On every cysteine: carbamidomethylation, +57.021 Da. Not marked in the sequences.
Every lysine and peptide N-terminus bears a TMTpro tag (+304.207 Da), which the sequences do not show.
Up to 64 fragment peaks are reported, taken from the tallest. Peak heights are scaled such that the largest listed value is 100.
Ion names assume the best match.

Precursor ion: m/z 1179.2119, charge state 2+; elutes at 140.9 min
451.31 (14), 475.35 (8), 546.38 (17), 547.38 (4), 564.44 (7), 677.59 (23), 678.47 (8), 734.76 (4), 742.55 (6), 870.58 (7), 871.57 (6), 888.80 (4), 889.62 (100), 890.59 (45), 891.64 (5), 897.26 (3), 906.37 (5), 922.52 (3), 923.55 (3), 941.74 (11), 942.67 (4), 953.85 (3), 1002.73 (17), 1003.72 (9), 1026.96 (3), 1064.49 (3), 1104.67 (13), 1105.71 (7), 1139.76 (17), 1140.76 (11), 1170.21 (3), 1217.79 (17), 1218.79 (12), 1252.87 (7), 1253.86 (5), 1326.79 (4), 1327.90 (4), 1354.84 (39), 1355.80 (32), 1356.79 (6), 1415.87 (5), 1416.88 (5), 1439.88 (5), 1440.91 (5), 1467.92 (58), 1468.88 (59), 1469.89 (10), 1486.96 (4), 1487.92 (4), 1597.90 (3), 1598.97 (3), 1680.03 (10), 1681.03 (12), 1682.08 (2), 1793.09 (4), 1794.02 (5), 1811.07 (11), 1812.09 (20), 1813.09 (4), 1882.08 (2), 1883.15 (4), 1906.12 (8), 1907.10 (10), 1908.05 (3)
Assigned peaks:
451.31  y1 +K
564.44  y2 +I
677.59  y3 +I
889.62  y5 +PD
1002.73  y6 +I
1139.76  y7 +H
1252.87  y8 +L
1415.87  y9 +Y
1486.96  y10 +A
1811.07  y13 +PVQ
1882.08  y14 +A
475.35  b2 +GL
546.38  b3 +A
742.55  b5 +PV
870.58  b6 +Q
1104.67  b8 +AY
1217.79  b9 +L
1354.84  b10 +H
1467.92  b11 +I
1680.03  b13 +PD
1906.12  b15 +II
1597.90  y11-NH3
923.55  b7-H2O
1326.79  a10
1439.88  a11
941.74  b7 or y14++
678.47  y3 isotope
890.59  y5 isotope
1003.72  y6 isotope
1105.71  b8 isotope
1140.76  y7 isotope
1218.79  b9 isotope
1253.86  y8 isotope
1355.80  b10 isotope
1416.88  y9 isotope
1487.92  y10 isotope
1598.97  y11-NH3 isotope
1681.03  b13 isotope
1907.10  b15 isotope
Likeliest peptide: GLAPVQAYLHIPDIIK as its M+1 isotope
Match confidence: 80%
Neutral mass: 2356.409 Da (M+1 peak)

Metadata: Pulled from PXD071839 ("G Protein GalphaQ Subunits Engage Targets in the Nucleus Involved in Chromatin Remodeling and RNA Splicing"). Derived from Homo sapiens. Sample conditions: strain: HEK293A; material: cells; extract: streptavidin pulldown of biotinylated proteins; multiplexed conditions: Galphaq(Q209L)-TurboID, Galphaq(wild type)-TurboID, TurboID-CaaX control. The digestion used trypsin. The spectra come from Orbitrap Fusion, and fragmentation was by CID. MS2 resolution: low (0.5 m/z tolerance).